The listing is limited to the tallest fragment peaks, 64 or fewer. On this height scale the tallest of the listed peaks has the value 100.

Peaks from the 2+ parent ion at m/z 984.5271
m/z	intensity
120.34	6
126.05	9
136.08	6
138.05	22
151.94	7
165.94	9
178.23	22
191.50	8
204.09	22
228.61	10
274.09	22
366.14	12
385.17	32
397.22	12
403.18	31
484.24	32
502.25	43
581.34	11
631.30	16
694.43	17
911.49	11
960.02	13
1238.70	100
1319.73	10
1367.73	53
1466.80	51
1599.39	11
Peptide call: VSDTVVEPYNAVLALHQL [90%]
Mods: none
Chemical formula: C89H142N22O28
Intensity explained: 65%
Precursor neutral mass: 1967.040 Da
Peak annotations:
mz,ion
136.08,imm Y
385.17,b4-H2O
397.22,y3
403.18,b4
484.24,b5-H2O
502.25,b5
581.34,y5
694.43,y6
1238.70,y11
1367.73,y12
1466.80,y13

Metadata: The sample was digested using trypsin. Fragmentation was carried out by HCD, with Orbitrap Fusion Lumos as the instrument.